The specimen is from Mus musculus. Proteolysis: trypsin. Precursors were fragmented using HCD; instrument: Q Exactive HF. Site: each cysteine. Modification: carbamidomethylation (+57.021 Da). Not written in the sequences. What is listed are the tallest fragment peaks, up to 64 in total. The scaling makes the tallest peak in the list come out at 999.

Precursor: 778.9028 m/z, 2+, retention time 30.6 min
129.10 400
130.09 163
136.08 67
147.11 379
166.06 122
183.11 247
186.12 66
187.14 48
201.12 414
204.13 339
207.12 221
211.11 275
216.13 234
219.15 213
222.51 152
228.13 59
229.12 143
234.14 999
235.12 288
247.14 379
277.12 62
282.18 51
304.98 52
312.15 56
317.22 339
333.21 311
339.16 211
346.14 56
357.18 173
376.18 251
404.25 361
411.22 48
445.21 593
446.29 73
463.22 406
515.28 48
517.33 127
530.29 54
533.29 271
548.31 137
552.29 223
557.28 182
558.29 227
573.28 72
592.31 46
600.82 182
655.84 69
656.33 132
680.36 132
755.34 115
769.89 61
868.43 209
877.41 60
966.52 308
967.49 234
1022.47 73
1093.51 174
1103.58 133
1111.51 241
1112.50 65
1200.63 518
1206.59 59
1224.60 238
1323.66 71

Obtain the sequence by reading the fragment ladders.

The neutral mass of the precursor (m/z 778.9028, 2+) is 1555.791 Da.

y-ion ladder, read starting at the C-terminus, from H2O plus a proton (19.018):
y1 147.11: +128.09 = K
y2 234.14: +87.03 = S
y3 333.21: +99.07 = V
y4 446.29: +113.08 = L/I
y5 517.33: +71.04 = A
y ion 966.52: +449.19 = a gap of unknown composition
y ion 1103.58: +137.06 = H
y ion 1200.63: +97.05 = P
Between the last y ion and the whole peptide (MH+): 356.17 = a gap of unknown composition

b ladder from the N-terminus, baseline proton = 1.007:
b2 229.12: +228.11 = a gap that fits D + L/I, or E + V, or M + P (order open)
b3 357.18: +128.06 = Q
b ion 877.41: +520.23 = a gap of unknown composition
b ion 1111.51: +234.10 = a gap that fits A + Y, or F + S, or H + P (order open)
b ion 1224.60: +113.09 = L/I
b ion 1323.66: +99.06 = V
Interval from the last b ion to the full peptide (MH+ less H2O): 215.13 = a gap that fits K + S (order open)

From b 877.41, y 966.52 and the neutral mass: 286.12 = a gap of unknown composition
From b 877.41, y 517.33 and the neutral mass: 163.07 = Y

Combined: {228.11}QPH{286.12}YALVSK. These steps give only the mass of each gap. Leu and Ile weigh the same, so both are written L.

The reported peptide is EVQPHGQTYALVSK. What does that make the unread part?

The gap of 228.11 is EV, calculated 228.111.
The gap of 286.12 is GQT, calculated 286.128.
Whole peptide: calculated 1555.799 Da, measured 1555.791.

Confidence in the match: 0.99
Explained peaks: 234.14 [y_2], 1200.63 [y_11], 201.12 [a_2], 129.10 [y_1-H2O], 147.11 [y_1], 333.21 [y_3], 966.52 [y_9], 235.12 [int(PH)], 211.11 [b_2-H2O], 1111.51 [b_10], 1224.60 [b_11], 216.13 [y_2-H2O], 552.29 [y_10 2+], 207.12 [int(PH-CO)], 339.16 [b_3-H2O], 600.82 [y_11 2+], 1093.51 [b_10-H2O], 357.18 [b_3], 130.09 [y_1-NH3], 229.12 [b_2], 1103.58 [y_10], 656.33 [y_12-NH3 2+], 517.33 [y_5], 446.29 [y_4], 1022.47 [b_9-H2O], 573.28 [b_5-H2O], 1323.66 [b_12], 655.84 [y_12-H2O 2+], 136.08 [imm Y], 769.89 [prec-H2O 2+], 877.41 [b_8], 1206.59 [b_11-H2O], 228.13 [int(VQ)], 592.31 [y_11-NH3 2+]